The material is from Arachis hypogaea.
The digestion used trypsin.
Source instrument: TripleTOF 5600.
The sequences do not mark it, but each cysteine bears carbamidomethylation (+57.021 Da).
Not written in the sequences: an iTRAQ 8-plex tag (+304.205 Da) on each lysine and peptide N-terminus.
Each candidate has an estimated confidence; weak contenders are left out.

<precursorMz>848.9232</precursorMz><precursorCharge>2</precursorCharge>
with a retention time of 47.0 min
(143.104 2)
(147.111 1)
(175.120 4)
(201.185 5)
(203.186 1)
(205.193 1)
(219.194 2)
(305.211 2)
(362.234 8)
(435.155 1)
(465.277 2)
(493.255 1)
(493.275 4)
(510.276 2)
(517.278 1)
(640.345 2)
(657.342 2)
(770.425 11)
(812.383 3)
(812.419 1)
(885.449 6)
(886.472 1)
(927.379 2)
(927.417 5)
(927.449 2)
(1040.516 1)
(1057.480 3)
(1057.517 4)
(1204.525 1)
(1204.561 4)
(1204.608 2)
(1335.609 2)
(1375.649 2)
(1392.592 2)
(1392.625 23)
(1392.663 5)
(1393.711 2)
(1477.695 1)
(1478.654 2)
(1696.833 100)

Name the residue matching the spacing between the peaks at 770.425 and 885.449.
A difference of 115.024 is observed; it matches aspartate (D), residue mass 115.027.

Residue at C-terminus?
Arginine, i.e. R.

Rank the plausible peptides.
1. GMFGDDIFTSFR - 99%

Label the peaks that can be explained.
1696.833 parent, 770.425 y6, 362.234 b1, 885.449 y7, 927.417 b6, 493.275 b2, 175.120 y1, 1204.561 y10, 1057.480 y9, 812.383 b5, 465.277 a2, 1335.609 y11, 640.345 b3, 510.276 y4, 657.342 y5, 1375.649 b10, 305.211 cleaved tag, 435.155 internal-FGDD, 1040.516 b7

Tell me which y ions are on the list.
y1, y4, y5, y6, y7, y9, y10 and y11.